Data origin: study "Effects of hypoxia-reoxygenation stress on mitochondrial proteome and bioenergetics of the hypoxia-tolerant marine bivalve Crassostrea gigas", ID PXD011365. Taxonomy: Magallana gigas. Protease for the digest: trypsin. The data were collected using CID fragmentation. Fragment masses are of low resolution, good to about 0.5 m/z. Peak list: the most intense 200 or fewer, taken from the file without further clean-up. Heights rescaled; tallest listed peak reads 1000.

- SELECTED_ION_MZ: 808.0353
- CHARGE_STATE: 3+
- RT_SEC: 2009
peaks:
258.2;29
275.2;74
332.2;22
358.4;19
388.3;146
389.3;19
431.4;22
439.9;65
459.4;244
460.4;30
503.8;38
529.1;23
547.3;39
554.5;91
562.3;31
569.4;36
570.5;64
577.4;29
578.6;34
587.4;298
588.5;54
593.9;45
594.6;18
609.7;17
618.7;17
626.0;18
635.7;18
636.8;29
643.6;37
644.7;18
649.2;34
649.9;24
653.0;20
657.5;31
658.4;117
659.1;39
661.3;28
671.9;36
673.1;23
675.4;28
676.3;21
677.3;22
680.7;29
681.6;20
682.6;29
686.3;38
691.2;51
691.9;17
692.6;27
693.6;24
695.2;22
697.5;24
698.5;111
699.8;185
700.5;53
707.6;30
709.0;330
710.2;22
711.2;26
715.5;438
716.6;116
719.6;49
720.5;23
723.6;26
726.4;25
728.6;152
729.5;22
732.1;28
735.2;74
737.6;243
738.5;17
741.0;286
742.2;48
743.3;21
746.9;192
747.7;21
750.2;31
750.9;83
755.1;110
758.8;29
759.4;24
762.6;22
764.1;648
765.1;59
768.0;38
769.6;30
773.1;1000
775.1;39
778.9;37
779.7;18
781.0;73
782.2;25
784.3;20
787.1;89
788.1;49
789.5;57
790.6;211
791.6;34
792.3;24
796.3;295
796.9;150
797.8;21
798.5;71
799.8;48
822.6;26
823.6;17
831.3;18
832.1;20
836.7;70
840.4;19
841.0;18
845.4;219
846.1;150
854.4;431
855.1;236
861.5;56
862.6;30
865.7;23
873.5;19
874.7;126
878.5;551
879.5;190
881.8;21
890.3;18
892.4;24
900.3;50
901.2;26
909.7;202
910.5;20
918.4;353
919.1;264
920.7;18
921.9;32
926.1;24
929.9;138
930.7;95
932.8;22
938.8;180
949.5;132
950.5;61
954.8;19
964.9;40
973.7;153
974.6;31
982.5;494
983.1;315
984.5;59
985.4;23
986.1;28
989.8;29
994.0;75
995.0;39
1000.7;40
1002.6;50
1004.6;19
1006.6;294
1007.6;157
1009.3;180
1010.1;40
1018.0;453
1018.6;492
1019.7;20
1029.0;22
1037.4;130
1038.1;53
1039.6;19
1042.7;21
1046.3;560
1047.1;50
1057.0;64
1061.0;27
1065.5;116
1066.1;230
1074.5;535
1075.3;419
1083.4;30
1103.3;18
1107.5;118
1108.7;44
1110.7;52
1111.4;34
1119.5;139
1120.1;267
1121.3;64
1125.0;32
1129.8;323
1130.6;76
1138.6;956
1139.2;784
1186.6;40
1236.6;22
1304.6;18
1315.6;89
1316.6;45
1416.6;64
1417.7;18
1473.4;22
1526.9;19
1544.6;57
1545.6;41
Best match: ALM[+15.9949]SQQN[+0.9840]GHSDETGAYQQALQK
Assignment confidence: 90%
Modified residues: oxidation on M3 and deamidation on N7 | Molecular formula: C99H156N30O39S | Mass error: -1.1 ppm | Explained intensity: 54% | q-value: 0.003 | Species: Magallana gigas | Neutral mass: 2421.084 Da
Ions assigned: y2 at 275.2; b3 at 332.2; y3 at 388.3; y3 13C at 389.3; y4 at 459.4; y4 13C at 460.4; b5 at 547.3; y10(2+) at 554.5; y5 at 587.4; y5 13C at 588.5; b12(2+) or b6-NH3 at 658.4; b6 at 675.4; b13-H2O(2+) at 699.8; b13(2+) at 709.0; y6 at 715.5; y6 13C at 716.6; b14-H2O(2+) at 728.6; b14(2+) at 737.6; y20(3+) at 746.9; b15-H2O(2+) at 764.1; b15(2+) at 773.1; b16-H2O(2+) at 845.4; b16(2+) at 854.4; y16(2+) at 874.7; y7 at 878.5; y7 13C at 879.5; b17(2+) at 918.4; y17(2+) at 938.8; y8 at 949.5; y8 13C at 950.5; b18-H2O(2+) at 973.7; b18(2+) at 982.5; b9 at 984.5; b9 13C at 985.4; y9 at 1006.6; y9 13C at 1007.6; b19(2+) at 1018.0; y19(2+) at 1046.3; b20-H2O(2+) at 1065.5; b20(2+) at 1074.5; y10 at 1107.5; y10 13C at 1108.7; y20(2+) at 1119.5; b21(2+) at 1138.6; b11 at 1186.6; y11 at 1236.6; b12 at 1315.6; b12 13C at 1316.6; b13 at 1416.6; b13 13C at 1417.7; b15 at 1544.6; b15 13C at 1545.6